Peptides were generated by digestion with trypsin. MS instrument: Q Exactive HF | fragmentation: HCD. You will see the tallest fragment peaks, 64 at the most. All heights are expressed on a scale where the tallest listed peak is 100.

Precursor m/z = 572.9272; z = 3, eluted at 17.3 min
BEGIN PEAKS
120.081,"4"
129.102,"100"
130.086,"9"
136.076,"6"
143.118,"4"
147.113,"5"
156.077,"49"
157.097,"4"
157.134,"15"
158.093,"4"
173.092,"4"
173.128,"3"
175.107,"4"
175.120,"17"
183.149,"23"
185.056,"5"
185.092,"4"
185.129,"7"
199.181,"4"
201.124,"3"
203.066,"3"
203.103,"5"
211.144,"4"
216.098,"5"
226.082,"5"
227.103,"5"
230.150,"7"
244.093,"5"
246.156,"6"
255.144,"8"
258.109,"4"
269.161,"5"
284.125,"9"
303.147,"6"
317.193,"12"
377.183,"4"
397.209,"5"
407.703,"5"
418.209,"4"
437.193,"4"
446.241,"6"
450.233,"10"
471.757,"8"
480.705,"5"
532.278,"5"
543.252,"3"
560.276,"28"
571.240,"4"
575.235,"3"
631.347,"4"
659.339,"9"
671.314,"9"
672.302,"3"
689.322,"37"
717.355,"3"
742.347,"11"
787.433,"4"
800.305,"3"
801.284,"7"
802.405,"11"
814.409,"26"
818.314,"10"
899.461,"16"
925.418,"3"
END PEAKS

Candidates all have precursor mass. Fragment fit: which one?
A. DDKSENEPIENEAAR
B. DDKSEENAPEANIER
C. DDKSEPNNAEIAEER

Answer: A
Ion matches (b and y): 11 for A, 5 for B and 2 for C.

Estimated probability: 99%
Peak identities:
- y1-NH3, 158.093
- y1, 175.120
- a2, 203.066
- y2, 246.156
- y3, 317.193
- y4, 446.241
- y8^2+, 450.233
- y5-NH3, 543.252
- y5, 560.276
- b5, 575.235
- y6-H2O, 671.314
- y6-NH3, 672.302
- y6, 689.322
- b7-H2O, 800.305
- b7-NH3, 801.284
- y7, 802.405
- b7, 818.314
- y8, 899.461